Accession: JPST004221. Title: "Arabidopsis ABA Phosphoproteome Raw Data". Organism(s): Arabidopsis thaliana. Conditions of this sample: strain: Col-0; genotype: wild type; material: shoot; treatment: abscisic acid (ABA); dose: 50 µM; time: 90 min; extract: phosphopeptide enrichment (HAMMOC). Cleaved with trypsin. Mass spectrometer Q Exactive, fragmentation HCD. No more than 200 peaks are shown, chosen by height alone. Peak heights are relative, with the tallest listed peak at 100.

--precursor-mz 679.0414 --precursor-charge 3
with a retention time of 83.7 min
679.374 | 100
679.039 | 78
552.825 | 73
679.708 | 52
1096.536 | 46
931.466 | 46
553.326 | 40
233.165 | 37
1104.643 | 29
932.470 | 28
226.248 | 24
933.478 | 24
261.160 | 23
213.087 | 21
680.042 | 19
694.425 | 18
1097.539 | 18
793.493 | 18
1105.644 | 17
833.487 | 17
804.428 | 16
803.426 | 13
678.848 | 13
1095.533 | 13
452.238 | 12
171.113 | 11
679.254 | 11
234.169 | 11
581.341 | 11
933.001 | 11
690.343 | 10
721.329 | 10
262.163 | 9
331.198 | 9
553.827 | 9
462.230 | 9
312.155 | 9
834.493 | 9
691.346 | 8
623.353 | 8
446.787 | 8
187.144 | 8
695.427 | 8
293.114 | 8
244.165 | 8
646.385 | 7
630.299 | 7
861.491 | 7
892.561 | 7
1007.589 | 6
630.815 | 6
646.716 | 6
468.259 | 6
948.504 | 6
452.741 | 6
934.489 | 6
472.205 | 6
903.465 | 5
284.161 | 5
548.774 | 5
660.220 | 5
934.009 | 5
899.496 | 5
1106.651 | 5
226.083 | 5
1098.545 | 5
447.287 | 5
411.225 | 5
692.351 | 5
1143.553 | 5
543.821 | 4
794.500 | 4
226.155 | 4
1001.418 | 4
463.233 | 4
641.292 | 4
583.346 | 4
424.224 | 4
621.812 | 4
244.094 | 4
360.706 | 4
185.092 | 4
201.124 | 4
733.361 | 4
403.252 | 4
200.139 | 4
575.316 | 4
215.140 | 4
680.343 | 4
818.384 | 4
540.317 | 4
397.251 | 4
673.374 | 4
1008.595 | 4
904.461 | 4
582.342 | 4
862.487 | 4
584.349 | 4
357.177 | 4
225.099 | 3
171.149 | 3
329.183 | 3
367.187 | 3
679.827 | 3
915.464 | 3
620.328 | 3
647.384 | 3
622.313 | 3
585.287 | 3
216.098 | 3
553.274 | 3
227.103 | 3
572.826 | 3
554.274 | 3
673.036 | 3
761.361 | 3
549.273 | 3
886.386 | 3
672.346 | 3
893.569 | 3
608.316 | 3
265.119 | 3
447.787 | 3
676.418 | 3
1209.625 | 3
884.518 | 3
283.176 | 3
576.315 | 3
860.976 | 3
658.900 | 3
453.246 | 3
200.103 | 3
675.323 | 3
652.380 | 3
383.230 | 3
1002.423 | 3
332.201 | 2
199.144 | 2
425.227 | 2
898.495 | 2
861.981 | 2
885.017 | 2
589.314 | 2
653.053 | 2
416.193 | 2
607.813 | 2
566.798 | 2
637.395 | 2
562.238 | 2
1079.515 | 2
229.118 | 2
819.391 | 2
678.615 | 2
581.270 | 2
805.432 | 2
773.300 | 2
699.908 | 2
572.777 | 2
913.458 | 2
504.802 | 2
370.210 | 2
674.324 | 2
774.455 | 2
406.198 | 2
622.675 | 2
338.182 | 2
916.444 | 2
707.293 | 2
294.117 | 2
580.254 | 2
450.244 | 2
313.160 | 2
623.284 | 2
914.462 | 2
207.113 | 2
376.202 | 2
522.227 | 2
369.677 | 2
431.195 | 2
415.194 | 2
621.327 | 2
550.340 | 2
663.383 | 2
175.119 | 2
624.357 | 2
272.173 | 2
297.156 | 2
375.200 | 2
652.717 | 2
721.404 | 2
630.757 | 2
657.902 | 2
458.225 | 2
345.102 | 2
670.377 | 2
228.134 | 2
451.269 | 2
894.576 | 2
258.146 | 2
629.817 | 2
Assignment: GISGPKT(+79.97)PLPDVVIIHSPK (90%); alternatively GIS(+79.97)GPKTPLPDVVIIHSPK (5%)
Positional isomers that this scan does not fully resolve.
Mods: phosphorylation on T7
Formula: C90H152N23O28P
Precursor error: +5.3 ppm
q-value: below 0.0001
Species: Arabidopsis thaliana
Precursor neutral mass: 2034.102 Da
Order not fixed by the main ion series: G1-I2, P5-K6, P18-K19
Explained peaks for the first candidate: b2 = 171.113; internal-VV-CO = 171.149; internal-SP = 185.092; internal-VV = 199.144; internal-IS = 201.124; internal-PD = 213.087; internal-HS = 225.099; y2-H2O = 226.155; y2 = 244.165; b3 = 258.146; internal-GPK = 283.176; b4-H2O = 297.156; internal-PDV = 312.155; internal-PDV isotope = 313.160; y3 = 331.198; y3 isotope = 332.201; internal-IHS = 338.182; b8-H3PO4^2+ = 360.706; internal-SGPK = 370.210; y7^2+ = 397.251; internal-PDVV = 411.225; y8^2+ = 446.787; y8^2+ isotope = 447.287; y8^2+ 2nd isotope = 447.787; y4-H2O = 450.244; internal-IIHS = 451.269; y4 = 468.259; b6 = 540.317; y10-H2O^2+ = 543.821; y10^2+ = 552.825; y10^2+ isotope = 553.326; y10^2+ 2nd isotope = 553.827; b12-H3PO4^2+ = 572.826; y5 = 581.341; y5 isotope = 582.342; b12^2+ = 621.812; b12^2+ isotope = 622.313; b7-H3PO4 = 623.353; b7-H3PO4 isotope = 624.357; internal-PDVVII = 637.395; p-H3PO4^3+ = 646.385; p-H3PO4^3+ isotope = 646.716; p-H2O^3+ = 673.036; p-H2O^3+ isotope = 673.374; y6-H2O = 676.418; p^3+ = 679.039; p^3+ isotope = 679.374; p^3+ 2nd isotope = 679.708; p^3+ 3rd isotope = 680.042; y6 = 694.425; y6 isotope = 695.427; b7 = 721.329; y7 = 793.493; y7 isotope = 794.500; b8 = 818.384; b8 isotope = 819.391; b9-H3PO4 = 833.487; b9-H3PO4 isotope = 834.493; y15^2+ = 860.976; y8 = 892.561; y8 isotope = 893.569; y8 2nd isotope = 894.576; a9 = 903.465; a9 isotope = 904.461; b9-H2O = 913.458; b9-H2O isotope = 914.462; b9 = 931.466; b9 isotope = 932.470; y17^2+ = 933.001; b9 2nd isotope = 933.478; b9 3rd isotope = 934.489; y9 = 1007.589; y9 isotope = 1008.595; y10 = 1104.643; y10 isotope = 1105.644; y10 2nd isotope = 1106.651; b11 = 1143.553